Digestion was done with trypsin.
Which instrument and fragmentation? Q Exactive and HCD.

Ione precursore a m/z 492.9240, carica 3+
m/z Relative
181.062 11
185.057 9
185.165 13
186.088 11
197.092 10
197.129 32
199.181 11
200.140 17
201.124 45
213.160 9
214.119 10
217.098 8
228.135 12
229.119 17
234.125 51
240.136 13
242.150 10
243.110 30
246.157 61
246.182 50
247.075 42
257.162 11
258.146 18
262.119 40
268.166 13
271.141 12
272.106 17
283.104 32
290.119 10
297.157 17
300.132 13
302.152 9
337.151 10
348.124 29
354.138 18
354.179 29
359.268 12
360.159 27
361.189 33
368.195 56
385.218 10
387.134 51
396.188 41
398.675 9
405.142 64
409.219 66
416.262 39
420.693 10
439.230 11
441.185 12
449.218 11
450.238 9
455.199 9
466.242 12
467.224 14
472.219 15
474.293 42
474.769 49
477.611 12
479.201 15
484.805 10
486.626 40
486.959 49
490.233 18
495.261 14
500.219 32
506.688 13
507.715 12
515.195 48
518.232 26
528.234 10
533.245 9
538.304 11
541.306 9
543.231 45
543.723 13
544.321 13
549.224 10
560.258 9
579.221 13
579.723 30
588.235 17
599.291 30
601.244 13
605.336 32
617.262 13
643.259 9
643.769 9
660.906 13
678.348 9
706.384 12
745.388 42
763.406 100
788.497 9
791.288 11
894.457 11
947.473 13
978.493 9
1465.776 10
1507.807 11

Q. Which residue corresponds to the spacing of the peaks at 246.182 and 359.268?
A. Taking the difference yields 113.086, in agreement with leucine or isoleucine (L/I), residue mass 113.084.

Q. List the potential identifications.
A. VNGAGLAMGTMDIVK
Est. probability: 99%
Also possible: n/a

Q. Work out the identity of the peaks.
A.
| m/z | ion |
|---|---|
| 246.182 | y2 |
| 359.268 | y3 |
| 474.293 | y4 |
| 605.336 | y5 |
| 706.384 | y6 |
| 763.406 | y7 |
| 894.457 | y8 |
| 214.119 | b2 |
| 271.141 | b3 |
| 745.388 | y7-H2O |
| 947.473 | y9-H2O |
| 197.092 | b2-NH3 |
| 495.261 | b6-NH3 |